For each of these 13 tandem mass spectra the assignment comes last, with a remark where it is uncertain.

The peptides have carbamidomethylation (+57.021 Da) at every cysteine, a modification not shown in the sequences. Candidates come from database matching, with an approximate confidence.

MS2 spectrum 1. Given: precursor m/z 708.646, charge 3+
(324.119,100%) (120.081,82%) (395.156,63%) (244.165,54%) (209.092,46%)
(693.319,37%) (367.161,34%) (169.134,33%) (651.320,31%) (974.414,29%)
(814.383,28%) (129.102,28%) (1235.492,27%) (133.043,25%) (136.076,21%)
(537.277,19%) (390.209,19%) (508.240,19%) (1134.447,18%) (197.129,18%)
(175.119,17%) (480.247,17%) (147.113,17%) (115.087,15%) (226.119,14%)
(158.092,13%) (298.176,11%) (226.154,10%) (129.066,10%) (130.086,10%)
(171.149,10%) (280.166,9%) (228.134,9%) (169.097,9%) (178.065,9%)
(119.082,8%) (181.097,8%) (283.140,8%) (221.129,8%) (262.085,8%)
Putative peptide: (pyro)-QPDAINAPVTCCYNFTNR
Confidence: 99%
Bonds covered: 13 of 17 | Taxon: Homo sapiens | Residues the ladder does not order: Q1-P2, N6-A7, P8-V9, T16-N17
Identified fragments:
(324.119,100%)(b3) (120.081,82%)(imm. F) (395.156,63%)(b4) (244.165,54%)(?) (209.092,46%)(b2)
(693.319,37%)(b7) (367.161,34%)(a4) (169.134,33%)(internal PV-CO) (651.320,31%)(y5) (974.414,29%)(y7)
(814.383,28%)(y6) (129.102,28%)(?) (1235.492,27%)(y9) (133.043,25%)(imm. C(cam)) (136.076,21%)(imm. Y)
(537.277,19%)(y4) (390.209,19%)(y3) (508.240,19%)(b5) (1134.447,18%)(y8) (197.129,18%)(internal PV)
(175.119,17%)(y1) (480.247,17%)(a5) (147.113,17%)(?) (115.087,15%)(?) (226.119,14%)(?)
(158.092,13%)(y1-NH3) (298.176,11%)(internal PVT) (226.154,10%)(?) (129.066,10%)(?) (130.086,10%)(?)
(171.149,10%)(?) (280.166,9%)(internal PVT-H2O) (228.134,9%)(internal IN) (169.097,9%)(internal AP) (178.065,9%)(?)
(119.082,8%)(?) (181.097,8%)(a2) (283.140,8%)(internal NAP) (221.129,8%)(?) (262.085,8%)(internal TC)

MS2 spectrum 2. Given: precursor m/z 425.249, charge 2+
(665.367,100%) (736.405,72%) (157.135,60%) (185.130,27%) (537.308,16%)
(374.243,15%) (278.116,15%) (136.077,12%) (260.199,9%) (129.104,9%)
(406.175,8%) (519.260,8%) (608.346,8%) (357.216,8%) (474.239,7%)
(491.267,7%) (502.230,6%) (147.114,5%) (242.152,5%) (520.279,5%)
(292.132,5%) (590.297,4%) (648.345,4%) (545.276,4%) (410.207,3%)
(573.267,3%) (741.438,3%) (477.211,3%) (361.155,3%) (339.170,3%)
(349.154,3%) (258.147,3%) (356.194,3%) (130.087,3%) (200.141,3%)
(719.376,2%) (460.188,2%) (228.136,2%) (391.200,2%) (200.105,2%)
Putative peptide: LAGAYNLK
Confidence: 99%
Bonds covered: 7 of 7 | Taxon: Homo sapiens | Residues the ladder does not order: none
Identified fragments:
(665.367,100%)(y6) (736.405,72%)(y7) (157.135,60%)(a2) (185.130,27%)(b2) (537.308,16%)(y4)
(374.243,15%)(y3) (278.116,15%)(internal YN) (136.077,12%)(imm. Y) (260.199,9%)(y2) (129.104,9%)(y1-H2O)
(406.175,8%)(internal GAYN) (519.260,8%)(?) (608.346,8%)(y5) (357.216,8%)(y3-NH3) (474.239,7%)(?)
(491.267,7%)(?) (502.230,6%)(?) (147.114,5%)(y1) (242.152,5%)(b3) (520.279,5%)(y4-NH3)
(292.132,5%)(internal GAY) (590.297,4%)(b6) (648.345,4%)(y6-NH3) (545.276,4%)(?) (410.207,3%)(?)
(573.267,3%)(b6-NH3) (741.438,3%)(?) (477.211,3%)(?) (361.155,3%)(?) (339.170,3%)(?)
(349.154,3%)(internal AYN) (258.147,3%)(?) (356.194,3%)(?) (130.087,3%)(y1-NH3) (200.141,3%)(internal NL-CO)
(719.376,2%)(y7-NH3) (460.188,2%)(?) (228.136,2%)(internal NL) (391.200,2%)(internal YNL) (200.105,2%)(internal AGA)

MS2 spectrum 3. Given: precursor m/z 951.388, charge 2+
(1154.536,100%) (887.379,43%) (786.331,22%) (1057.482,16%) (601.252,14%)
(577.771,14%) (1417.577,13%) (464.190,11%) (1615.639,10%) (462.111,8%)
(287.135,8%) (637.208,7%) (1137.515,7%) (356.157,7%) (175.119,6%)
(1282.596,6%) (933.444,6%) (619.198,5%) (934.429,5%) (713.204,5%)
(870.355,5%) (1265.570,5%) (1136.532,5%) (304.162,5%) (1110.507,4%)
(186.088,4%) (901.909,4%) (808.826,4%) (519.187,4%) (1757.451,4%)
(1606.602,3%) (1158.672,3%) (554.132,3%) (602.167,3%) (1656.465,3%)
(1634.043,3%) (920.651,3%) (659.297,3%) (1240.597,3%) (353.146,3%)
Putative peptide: (ac)-QCECQPGITGQHCER
Confidence: 99%
Bonds covered: 9 of 14 | Taxon: Homo sapiens | Residues the ladder does not order: Q1-C4, G7-I8, G10-Q11
Identified fragments:
(1154.536,100%)(y10) (887.379,43%)(y7) (786.331,22%)(y6) (1057.482,16%)(y9) (601.252,14%)(y4)
(577.771,14%)(y10^2) (1417.577,13%)(?) (464.190,11%)(y3) (1615.639,10%)(?) (462.111,8%)(?)
(287.135,8%)(y2-NH3) (637.208,7%)(?) (1137.515,7%)(y10-NH3) (356.157,7%)(?) (175.119,6%)(y1)
(1282.596,6%)(y11) (933.444,6%)(?) (619.198,5%)(?) (934.429,5%)(?) (713.204,5%)(?)
(870.355,5%)(y7-NH3) (1265.570,5%)(y11-NH3) (1136.532,5%)(y10-H2O) (304.162,5%)(y2) (1110.507,4%)(?)
(186.088,4%)(internal GQ) (901.909,4%)(?) (808.826,4%)(?) (519.187,4%)(?) (1757.451,4%)(?)
(1606.602,3%)(?) (1158.672,3%)(?) (554.132,3%)(?) (602.167,3%)(b4-H2O) (1656.465,3%)(?)
(1634.043,3%)(?) (920.651,3%)(?) (659.297,3%)(?) (1240.597,3%)(?) (353.146,3%)(?)

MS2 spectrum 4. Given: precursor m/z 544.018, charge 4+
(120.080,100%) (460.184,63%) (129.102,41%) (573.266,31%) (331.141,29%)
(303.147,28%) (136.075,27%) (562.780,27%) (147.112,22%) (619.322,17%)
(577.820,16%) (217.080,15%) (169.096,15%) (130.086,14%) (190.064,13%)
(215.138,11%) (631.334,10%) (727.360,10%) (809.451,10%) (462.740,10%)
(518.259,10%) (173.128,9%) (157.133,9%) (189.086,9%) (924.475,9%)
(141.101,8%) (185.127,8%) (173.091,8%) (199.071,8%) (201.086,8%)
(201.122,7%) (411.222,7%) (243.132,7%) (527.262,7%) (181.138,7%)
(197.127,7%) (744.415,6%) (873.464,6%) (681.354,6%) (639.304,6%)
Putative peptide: (carb)-CLELFTELAEDKENYKK
Confidence: 90%
Bonds covered: 7 of 16 | Taxon: Homo sapiens | Residues the ladder does not order: C1-E7, E13-K16
Identified fragments:
(120.080,100%)(imm. F) (460.184,63%)(?) (129.102,41%)(y1-H2O) (573.266,31%)(?) (331.141,29%)(?)
(303.147,28%)(?) (136.075,27%)(imm. Y) (562.780,27%)(y9^2) (147.112,22%)(y1) (619.322,17%)(y10^2)
(577.820,16%)(?) (217.080,15%)(?) (169.096,15%)(?) (130.086,14%)(y1-NH3) (190.064,13%)(?)
(215.138,11%)(?) (631.334,10%)(?) (727.360,10%)(?) (809.451,10%)(y6) (462.740,10%)(y7^2)
(518.259,10%)(y8-H2O^2) (173.128,9%)(?) (157.133,9%)(?) (189.086,9%)(?) (924.475,9%)(y7)
(141.101,8%)(?) (185.127,8%)(?) (173.091,8%)(?) (199.071,8%)(?) (201.086,8%)(?)
(201.122,7%)(?) (411.222,7%)(?) (243.132,7%)(?) (527.262,7%)(y8^2) (181.138,7%)(?)
(197.127,7%)(?) (744.415,6%)(?) (873.464,6%)(?) (681.354,6%)(y5) (639.304,6%)(?)

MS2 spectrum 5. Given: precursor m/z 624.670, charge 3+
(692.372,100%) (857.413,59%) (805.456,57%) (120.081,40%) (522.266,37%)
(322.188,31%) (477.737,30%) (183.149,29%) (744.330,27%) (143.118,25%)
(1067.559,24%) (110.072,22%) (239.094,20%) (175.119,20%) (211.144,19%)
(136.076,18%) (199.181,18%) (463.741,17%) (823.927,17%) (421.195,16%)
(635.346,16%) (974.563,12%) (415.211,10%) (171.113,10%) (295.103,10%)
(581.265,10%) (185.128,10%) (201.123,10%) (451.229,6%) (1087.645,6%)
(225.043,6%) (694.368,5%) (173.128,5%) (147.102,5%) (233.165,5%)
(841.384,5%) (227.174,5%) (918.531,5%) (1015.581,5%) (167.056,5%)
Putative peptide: SLNHEYLPILGLAEFR
Confidence: 99%
Bonds covered: 12 of 15 | Taxon: Homo sapiens | Residues the ladder does not order: S1-L2, N3-E5
Identified fragments:
(692.372,100%)(y6) (857.413,59%)(b7) (805.456,57%)(y7) (120.081,40%)(imm. F) (522.266,37%)(y4)
(322.188,31%)(y2) (477.737,30%)(b8^2) (183.149,29%)(internal LP-CO) (744.330,27%)(b6) (143.118,25%)(internal LG-CO)
(1067.559,24%)(b9) (110.072,22%)(imm. H) (239.094,20%)(?) (175.119,20%)(y1) (211.144,19%)(internal LP)
(136.076,18%)(imm. Y) (199.181,18%)(internal IL-CO) (463.741,17%)(?) (823.927,17%)(?) (421.195,16%)(?)
(635.346,16%)(y5) (974.563,12%)(?) (415.211,10%)(?) (171.113,10%)(internal LG) (295.103,10%)(?)
(581.265,10%)(b5) (185.128,10%)(internal LA) (201.123,10%)(b2) (451.229,6%)(y3) (1087.645,6%)(?)
(225.043,6%)(?) (694.368,5%)(?) (173.128,5%)(a2) (147.102,5%)(?) (233.165,5%)(?)
(841.384,5%)(?) (227.174,5%)(internal IL) (918.531,5%)(y8) (1015.581,5%)(y9) (167.056,5%)(?)

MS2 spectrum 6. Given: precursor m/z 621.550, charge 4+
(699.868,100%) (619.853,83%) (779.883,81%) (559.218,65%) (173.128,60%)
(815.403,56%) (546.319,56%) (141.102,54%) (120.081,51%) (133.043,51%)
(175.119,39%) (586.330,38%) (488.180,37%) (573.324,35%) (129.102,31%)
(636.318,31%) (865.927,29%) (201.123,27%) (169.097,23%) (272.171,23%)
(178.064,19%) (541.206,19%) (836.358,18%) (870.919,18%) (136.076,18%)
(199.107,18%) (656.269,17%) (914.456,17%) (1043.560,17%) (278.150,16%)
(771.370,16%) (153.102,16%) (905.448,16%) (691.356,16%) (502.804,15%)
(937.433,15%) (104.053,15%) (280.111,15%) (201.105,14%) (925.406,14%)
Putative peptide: APMGSDPPTACCFSYTARKLPR
Confidence: 90%
Bonds covered: 12 of 21 | Residues the ladder does not order: A1-P2, M3-D6, Y15-L20
Identified fragments:
(699.868,100%)(y11^2) (619.853,83%)(y10^2) (779.883,81%)(y12^2) (559.218,65%)(b6) (173.128,60%)(?)
(815.403,56%)(y13^2) (546.319,56%)(y9^2) (141.102,54%)(a2) (120.081,51%)(imm. F) (133.043,51%)(imm. C(cam))
(175.119,39%)(y1) (586.330,38%)(?) (488.180,37%)(internal PMGSD) (573.324,35%)(?) (129.102,31%)(?)
(636.318,31%)(?) (865.927,29%)(y14^2) (201.123,27%)(?) (169.097,23%)(b2) (272.171,23%)(y2)
(178.064,19%)(?) (541.206,19%)(b6-H2O) (836.358,18%)(b9-H2O) (870.919,18%)(?) (136.076,18%)(imm. Y)
(199.107,18%)(internal PT) (656.269,17%)(b7) (914.456,17%)(y15^2) (1043.560,17%)(?) (278.150,16%)(?)
(771.370,16%)(y12-NH3^2) (153.102,16%)(?) (905.448,16%)(y15-H2O^2) (691.356,16%)(y11-NH3^2) (502.804,15%)(y8^2)
(937.433,15%)(?) (104.053,15%)(imm. M) (280.111,15%)(?) (201.105,14%)(?) (925.406,14%)(b10)

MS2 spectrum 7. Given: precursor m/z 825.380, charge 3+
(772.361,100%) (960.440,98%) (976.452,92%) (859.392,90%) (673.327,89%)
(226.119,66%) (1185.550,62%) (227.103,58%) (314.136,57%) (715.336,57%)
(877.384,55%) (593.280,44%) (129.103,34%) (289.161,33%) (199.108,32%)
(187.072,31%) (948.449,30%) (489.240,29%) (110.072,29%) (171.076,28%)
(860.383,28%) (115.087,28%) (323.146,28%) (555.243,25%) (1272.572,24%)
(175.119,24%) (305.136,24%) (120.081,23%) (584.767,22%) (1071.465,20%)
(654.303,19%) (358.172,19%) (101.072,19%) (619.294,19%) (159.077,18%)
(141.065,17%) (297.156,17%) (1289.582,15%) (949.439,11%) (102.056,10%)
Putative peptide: GQHPAQEEVPESPQTSGPEAENR
Confidence: 99%
Bonds covered: 13 of 22 | Taxon: Homo sapiens | Residues the ladder does not order: G1-H3, P4-Q6, P10-E11, P13-Q14, P18-E19, A20-E21
Identified fragments:
(772.361,100%)(y7) (960.440,98%)(y9) (976.452,92%)(b9) (859.392,90%)(y8) (673.327,89%)(?)
(226.119,66%)(internal PQ) (1185.550,62%)(y11) (227.103,58%)(internal PE) (314.136,57%)(internal PES) (715.336,57%)(y6)
(877.384,55%)(b8) (593.280,44%)(y11^2) (129.103,34%)(?) (289.161,33%)(y2) (199.108,32%)(internal PE-CO)
(187.072,31%)(?) (948.449,30%)(a9) (489.240,29%)(y4) (110.072,29%)(imm. H) (171.076,28%)(?)
(860.383,28%)(?) (115.087,28%)(?) (323.146,28%)(b3) (555.243,25%)(internal PAQEE) (1272.572,24%)(y12)
(175.119,24%)(y1) (305.136,24%)(b3-H2O) (120.081,23%)(?) (584.767,22%)(y11-NH3^2) (1071.465,20%)(y10-NH3)
(654.303,19%)(?) (358.172,19%)(y6^2) (101.072,19%)(imm. Q) (619.294,19%)(b6) (159.077,18%)(?)
(141.065,17%)(?) (297.156,17%)(internal PAQ) (1289.582,15%)(b12) (949.439,11%)(?) (102.056,10%)(imm. E)

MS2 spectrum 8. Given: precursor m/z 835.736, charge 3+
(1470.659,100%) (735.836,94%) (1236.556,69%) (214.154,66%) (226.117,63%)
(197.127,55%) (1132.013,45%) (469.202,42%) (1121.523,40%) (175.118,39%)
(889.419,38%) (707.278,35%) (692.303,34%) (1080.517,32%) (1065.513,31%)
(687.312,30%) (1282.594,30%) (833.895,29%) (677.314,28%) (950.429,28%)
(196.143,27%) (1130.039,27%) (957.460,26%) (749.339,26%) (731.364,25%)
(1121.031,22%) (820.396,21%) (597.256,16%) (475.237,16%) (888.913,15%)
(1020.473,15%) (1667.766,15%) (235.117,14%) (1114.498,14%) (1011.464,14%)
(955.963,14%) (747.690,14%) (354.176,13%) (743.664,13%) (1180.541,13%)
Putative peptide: QLPQQDQPVPHGTQCLAMGWGR isolated at M+1
Confidence: 90%
Bonds covered: 9 of 21 | Taxon: Homo sapiens | Residues the ladder does not order: Q1-L2, P3-Q7, P8-V9, G12-Q14, C15-L16, A17-M18, G19-G21
Identified fragments:
(1470.659,100%)(y13) (735.836,94%)(y13^2) (1236.556,69%)(y11) (214.154,66%)(a2) (226.117,63%)(internal PQ)
(197.127,55%)(internal PV) (1132.013,45%)(y20^2) (469.202,42%)(internal PQQD) (1121.523,40%)(?) (175.118,39%)(y1)
(889.419,38%)(y16-NH3^2) (707.278,35%)(?) (692.303,34%)(?) (1080.517,32%)(?) (1065.513,31%)(?)
(687.312,30%)(y12^2) (1282.594,30%)(?) (833.895,29%)(y15^2) (677.314,28%)(y6) (950.429,28%)(y8)
(196.143,27%)(?) (1130.039,27%)(?) (957.460,26%)(?) (749.339,26%)(?) (731.364,25%)(?)
(1121.031,22%)(?) (820.396,21%)(b7-H2O) (597.256,16%)(internal PQQDQ) (475.237,16%)(y4) (888.913,15%)(y16-H2O^2)
(1020.473,15%)(?) (1667.766,15%)(?) (235.117,14%)(internal PH) (1114.498,14%)(?) (1011.464,14%)(?)
(955.963,14%)(?) (747.690,14%)(?) (354.176,13%)(internal PQQ) (743.664,13%)(?) (1180.541,13%)(?)

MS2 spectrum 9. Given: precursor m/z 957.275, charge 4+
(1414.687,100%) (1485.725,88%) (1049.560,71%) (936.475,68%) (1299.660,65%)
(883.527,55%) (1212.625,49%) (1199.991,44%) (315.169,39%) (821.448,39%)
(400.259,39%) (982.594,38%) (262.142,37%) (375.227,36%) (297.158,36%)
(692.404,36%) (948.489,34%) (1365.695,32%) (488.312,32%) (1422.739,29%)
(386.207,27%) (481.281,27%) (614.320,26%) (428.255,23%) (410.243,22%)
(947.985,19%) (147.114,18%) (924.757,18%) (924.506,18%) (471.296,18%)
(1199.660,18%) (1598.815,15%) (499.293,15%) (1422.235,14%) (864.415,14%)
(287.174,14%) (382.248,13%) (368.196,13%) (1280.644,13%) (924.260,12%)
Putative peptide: (ac)-LRLKGSGNLEAIHIIKKLGGSLADSYLDEGFLLDK
Confidence: 90%
Bonds covered: 13 of 34 | Taxon: Homo sapiens | Residues the ladder does not order: L1-S21, G30-F31
Identified fragments:
(1414.687,100%)(y12) (1485.725,88%)(y13) (1049.560,71%)(y9) (936.475,68%)(y8) (1299.660,65%)(y11)
(883.527,55%)(?) (1212.625,49%)(y10) (1199.991,44%)(?) (315.169,39%)(internal LGGS) (821.448,39%)(y7)
(400.259,39%)(?) (982.594,38%)(?) (262.142,37%)(y2) (375.227,36%)(y3) (297.158,36%)(?)
(692.404,36%)(y6) (948.489,34%)(y18-H2O^2 iso1) (1365.695,32%)(?) (488.312,32%)(y4) (1422.739,29%)(?)
(386.207,27%)(?) (481.281,27%)(?) (614.320,26%)(?) (428.255,23%)(?) (410.243,22%)(?)
(947.985,19%)(y18-H2O^2) (147.114,18%)(y1) (924.757,18%)(?) (924.506,18%)(?) (471.296,18%)(?)
(1199.660,18%)(?) (1598.815,15%)(y14) (499.293,15%)(?) (1422.235,14%)(?) (864.415,14%)(?)
(287.174,14%)(?) (382.248,13%)(?) (368.196,13%)(?) (1280.644,13%)(?) (924.260,12%)(?)

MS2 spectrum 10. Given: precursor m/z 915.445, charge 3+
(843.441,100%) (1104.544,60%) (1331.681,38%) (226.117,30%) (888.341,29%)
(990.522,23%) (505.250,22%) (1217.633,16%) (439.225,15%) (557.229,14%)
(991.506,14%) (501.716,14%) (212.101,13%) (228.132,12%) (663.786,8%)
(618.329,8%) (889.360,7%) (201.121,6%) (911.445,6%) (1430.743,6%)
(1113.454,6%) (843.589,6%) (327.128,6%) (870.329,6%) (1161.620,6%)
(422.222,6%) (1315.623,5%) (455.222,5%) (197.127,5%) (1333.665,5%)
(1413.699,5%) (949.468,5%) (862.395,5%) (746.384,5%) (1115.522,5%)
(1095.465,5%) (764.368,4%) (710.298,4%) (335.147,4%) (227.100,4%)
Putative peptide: SLPNDKEGSCPQVNINFPQLGLCR isolated at M+1
Confidence: 35%
Other candidates: SLPN(deam)DKEGSCPQVNINFPQLGLCR (35%); SLPNDKEGSCPQ(deam)VNINFPQLGLCR (15%)
Taxon: Homo sapiens
Identified fragments (best match):
(843.441,100%)(y7) (1104.544,60%)(y9) (1331.681,38%)(y11) (226.117,30%)(internal PQ) (888.341,29%)(?)
(990.522,23%)(y8) (505.250,22%)(y4) (1217.633,16%)(y10) (439.225,15%)(internal PQVN) (557.229,14%)(?)
(991.506,14%)(?) (501.716,14%)(?) (212.101,13%)(internal PN) (228.132,12%)(internal QV) (663.786,8%)(?)
(618.329,8%)(y5) (889.360,7%)(?) (201.121,6%)(b2) (911.445,6%)(?) (1430.743,6%)(y12)
(1113.454,6%)(?) (843.589,6%)(?) (327.128,6%)(internal PND) (870.329,6%)(?) (1161.620,6%)(?)
(422.222,6%)(y7^2) (1315.623,5%)(?) (455.222,5%)(internal PNDK) (197.127,5%)(?) (1333.665,5%)(?)
(1413.699,5%)(y12-NH3) (949.468,5%)(?) (862.395,5%)(?) (746.384,5%)(y6) (1115.522,5%)(?)
(1095.465,5%)(?) (764.368,4%)(?) (710.298,4%)(?) (335.147,4%)(y2) (227.100,4%)(?)

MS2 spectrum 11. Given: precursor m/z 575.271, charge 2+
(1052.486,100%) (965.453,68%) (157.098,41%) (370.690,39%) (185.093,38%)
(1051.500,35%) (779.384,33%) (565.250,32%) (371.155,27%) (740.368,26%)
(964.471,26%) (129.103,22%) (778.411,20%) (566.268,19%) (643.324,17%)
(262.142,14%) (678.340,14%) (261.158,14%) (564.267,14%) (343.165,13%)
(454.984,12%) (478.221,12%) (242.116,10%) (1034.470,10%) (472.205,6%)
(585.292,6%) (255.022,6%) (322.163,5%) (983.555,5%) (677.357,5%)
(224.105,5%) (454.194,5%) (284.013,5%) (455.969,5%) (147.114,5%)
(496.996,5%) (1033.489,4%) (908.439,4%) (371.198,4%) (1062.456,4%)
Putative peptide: PSGETLSSEN(deam)K
Confidence: 99%
Bonds covered: 9 of 10 | Taxon: Homo sapiens | Residues the ladder does not order: S8-E9
Identified fragments:
(1052.486,100%)(y10) (965.453,68%)(y9) (157.098,41%)(a2) (370.690,39%)(?) (185.093,38%)(b2)
(1051.500,35%)(?) (779.384,33%)(y7) (565.250,32%)(y5) (371.155,27%)(b4) (740.368,26%)(?)
(964.471,26%)(?) (129.103,22%)(y1-H2O) (778.411,20%)(?) (566.268,19%)(p-H2O^2) (643.324,17%)(?)
(262.142,14%)(y2) (678.340,14%)(y6) (261.158,14%)(?) (564.267,14%)(?) (343.165,13%)(a4)
(454.984,12%)(?) (478.221,12%)(y4) (242.116,10%)(b3) (1034.470,10%)(y10-H2O) (472.205,6%)(b5)
(585.292,6%)(b6) (255.022,6%)(?) (322.163,5%)(?) (983.555,5%)(?) (677.357,5%)(?)
(224.105,5%)(b3-H2O) (454.194,5%)(b5-H2O) (284.013,5%)(?) (455.969,5%)(?) (147.114,5%)(y1)
(496.996,5%)(?) (1033.489,4%)(?) (908.439,4%)(y8) (371.198,4%)(?) (1062.456,4%)(?)

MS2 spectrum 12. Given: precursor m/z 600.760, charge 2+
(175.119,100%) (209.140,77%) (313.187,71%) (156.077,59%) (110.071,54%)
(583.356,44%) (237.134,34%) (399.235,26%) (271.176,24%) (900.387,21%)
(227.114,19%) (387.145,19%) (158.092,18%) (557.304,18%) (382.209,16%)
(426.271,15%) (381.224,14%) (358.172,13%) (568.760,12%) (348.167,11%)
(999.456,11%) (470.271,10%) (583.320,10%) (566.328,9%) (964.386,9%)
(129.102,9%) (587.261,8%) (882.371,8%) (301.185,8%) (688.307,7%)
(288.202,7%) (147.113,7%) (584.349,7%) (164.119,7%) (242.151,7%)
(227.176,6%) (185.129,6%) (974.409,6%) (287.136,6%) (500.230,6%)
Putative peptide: HVEM(ox)TSLCAH
Confidence: 99%
Bonds covered: 7 of 9 | Taxon: Homo sapiens | Residues the ladder does not order: H1-V2, E3-M4
Identified fragments:
(175.119,100%)(?) (209.140,77%)(a2) (313.187,71%)(?) (156.077,59%)(y1) (110.071,54%)(imm. H)
(583.356,44%)(?) (237.134,34%)(b2) (399.235,26%)(?) (271.176,24%)(?) (900.387,21%)(y8-CH4SO)
(227.114,19%)(y2) (387.145,19%)(y3) (158.092,18%)(?) (557.304,18%)(?) (382.209,16%)(?)
(426.271,15%)(?) (381.224,14%)(?) (358.172,13%)(?) (568.760,12%)(p-CH4SO^2) (348.167,11%)(b3-H2O)
(999.456,11%)(y9-CH4SO) (470.271,10%)(?) (583.320,10%)(?) (566.328,9%)(?) (964.386,9%)(y8)
(129.102,9%)(?) (587.261,8%)(y5) (882.371,8%)(?) (301.185,8%)(?) (688.307,7%)(y6)
(288.202,7%)(?) (147.113,7%)(?) (584.349,7%)(?) (164.119,7%)(?) (242.151,7%)(?)
(227.176,6%)(?) (185.129,6%)(?) (974.409,6%)(b8) (287.136,6%)(?) (500.230,6%)(y4)

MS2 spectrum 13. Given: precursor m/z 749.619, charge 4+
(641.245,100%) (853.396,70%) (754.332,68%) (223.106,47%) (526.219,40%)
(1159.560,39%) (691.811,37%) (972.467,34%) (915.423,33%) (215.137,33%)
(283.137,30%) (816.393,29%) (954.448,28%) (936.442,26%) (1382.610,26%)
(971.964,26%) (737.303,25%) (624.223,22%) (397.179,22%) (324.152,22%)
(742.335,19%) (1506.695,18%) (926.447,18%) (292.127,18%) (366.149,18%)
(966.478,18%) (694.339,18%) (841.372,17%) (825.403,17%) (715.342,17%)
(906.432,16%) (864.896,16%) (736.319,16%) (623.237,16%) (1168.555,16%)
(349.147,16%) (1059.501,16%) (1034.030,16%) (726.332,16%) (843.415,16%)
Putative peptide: SLPGQNEDLVLTGYQVDKNKDDELTGF
Confidence: 90%
Bonds covered: 8 of 26 | Taxon: Homo sapiens | Residues the ladder does not order: S1-E7, G13-L24, G26-F27
Identified fragments:
(641.245,100%)(internal PGQNED) (853.396,70%)(?) (754.332,68%)(?) (223.106,47%)(y2) (526.219,40%)(internal PGQNE)
(1159.560,39%)(?) (691.811,37%)(?) (972.467,34%)(y17^2 iso1) (915.423,33%)(y16^2) (215.137,33%)(?)
(283.137,30%)(internal PGQ) (816.393,29%)(?) (954.448,28%)(b9) (936.442,26%)(b9-H2O) (1382.610,26%)(?)
(971.964,26%)(y17^2) (737.303,25%)(?) (624.223,22%)(?) (397.179,22%)(internal PGQN) (324.152,22%)(y3)
(742.335,19%)(?) (1506.695,18%)(?) (926.447,18%)(a9) (292.127,18%)(?) (366.149,18%)(?)
(966.478,18%)(?) (694.339,18%)(?) (841.372,17%)(b8) (825.403,17%)(?) (715.342,17%)(?)
(906.432,16%)(?) (864.896,16%)(y15^2) (736.319,16%)(?) (623.237,16%)(?) (1168.555,16%)(?)
(349.147,16%)(internal GYQ) (1059.501,16%)(?) (1034.030,16%)(?) (726.332,16%)(b7) (843.415,16%)(?)

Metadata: In terms of species, the sample is from Homo sapiens. The experiment used HCD for fragmentation.